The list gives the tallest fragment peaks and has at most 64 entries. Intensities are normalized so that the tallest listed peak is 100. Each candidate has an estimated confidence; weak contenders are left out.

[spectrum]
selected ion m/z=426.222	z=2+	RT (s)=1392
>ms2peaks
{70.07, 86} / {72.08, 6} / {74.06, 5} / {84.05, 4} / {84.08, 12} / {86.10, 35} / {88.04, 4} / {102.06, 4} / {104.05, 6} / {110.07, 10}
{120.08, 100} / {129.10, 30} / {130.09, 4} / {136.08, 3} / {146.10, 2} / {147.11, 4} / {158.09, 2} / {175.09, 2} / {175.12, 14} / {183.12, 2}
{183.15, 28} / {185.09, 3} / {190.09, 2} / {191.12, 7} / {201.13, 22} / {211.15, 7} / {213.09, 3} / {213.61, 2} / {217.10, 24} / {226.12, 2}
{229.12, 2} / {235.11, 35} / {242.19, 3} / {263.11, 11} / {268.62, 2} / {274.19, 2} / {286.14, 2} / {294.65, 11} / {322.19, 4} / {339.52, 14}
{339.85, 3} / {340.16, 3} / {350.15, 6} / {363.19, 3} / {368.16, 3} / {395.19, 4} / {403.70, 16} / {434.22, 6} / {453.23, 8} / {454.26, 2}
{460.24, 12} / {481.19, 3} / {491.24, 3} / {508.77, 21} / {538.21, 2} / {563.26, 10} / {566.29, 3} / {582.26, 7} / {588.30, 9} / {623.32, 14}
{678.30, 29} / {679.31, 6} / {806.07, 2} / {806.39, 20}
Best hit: DIGEYVR 40%; alternatively something unlisted 60%
Observed mass: 850.429 Da
Annotated peaks: {"86.10": "imm(L/I)", "201.13": "a2+", "175.12": "y1+", "623.32": "y5+", "72.08": "imm(V)", "102.06": "imm(E)", "84.05": "imm(E-H2O)", "88.04": "a1+", "136.08": "imm(Y)", "229.12": "b2+", "274.19": "y2+", "158.09": "y1-NH3+", "286.14": "b3+"}

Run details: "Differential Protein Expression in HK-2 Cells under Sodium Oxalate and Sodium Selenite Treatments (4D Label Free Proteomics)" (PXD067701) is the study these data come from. The sample is from Homo sapiens. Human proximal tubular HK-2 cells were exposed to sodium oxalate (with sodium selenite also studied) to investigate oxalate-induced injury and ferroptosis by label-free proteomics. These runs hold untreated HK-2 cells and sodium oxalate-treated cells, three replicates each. Sample details: strain: HK-2; material: cells; treatment: sodium oxalate. The enzyme used for digestion was trypsin. Fragmentation was carried out by HCD, with Q Exactive as the instrument.